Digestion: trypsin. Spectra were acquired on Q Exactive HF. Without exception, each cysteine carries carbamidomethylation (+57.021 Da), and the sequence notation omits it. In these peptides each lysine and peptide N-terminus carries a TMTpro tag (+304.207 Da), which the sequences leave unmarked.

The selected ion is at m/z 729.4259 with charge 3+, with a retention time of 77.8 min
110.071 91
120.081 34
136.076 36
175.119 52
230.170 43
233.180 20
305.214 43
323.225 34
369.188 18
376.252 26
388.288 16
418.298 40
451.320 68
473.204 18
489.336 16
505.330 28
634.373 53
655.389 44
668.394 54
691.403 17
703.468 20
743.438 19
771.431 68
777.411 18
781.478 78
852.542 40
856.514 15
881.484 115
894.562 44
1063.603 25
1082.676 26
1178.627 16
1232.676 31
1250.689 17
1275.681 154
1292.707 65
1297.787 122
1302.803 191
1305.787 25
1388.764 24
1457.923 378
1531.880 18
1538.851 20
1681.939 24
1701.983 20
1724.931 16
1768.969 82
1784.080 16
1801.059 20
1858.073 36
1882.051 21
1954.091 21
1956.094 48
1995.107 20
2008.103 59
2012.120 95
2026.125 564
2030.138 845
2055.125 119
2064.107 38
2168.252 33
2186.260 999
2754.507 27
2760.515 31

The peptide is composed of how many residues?
18 residues.

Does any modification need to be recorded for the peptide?
No, nothing to report.

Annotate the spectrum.
175.119 y1, 655.389 y7, 881.484 y9, 1292.707 y13, 1681.939 y16, 1768.969 y17, 418.298 b1, 505.330 b2, 668.394 b3, 781.478 b4, 894.562 b5, 1305.787 b9, 1531.880 b11, 1701.983 b13, 1801.059 b14, 1858.073 b15, 369.188 y4-NH3, 1178.627 y12-NH3, 1275.681 y13-NH3, 1388.764 y14-NH3, 1995.107 b17-NH3, 2186.260 precursor, 136.076 immonium Y, 305.214 whole tag

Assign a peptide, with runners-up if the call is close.
LSYLLPSARPELGVGPGR, near certain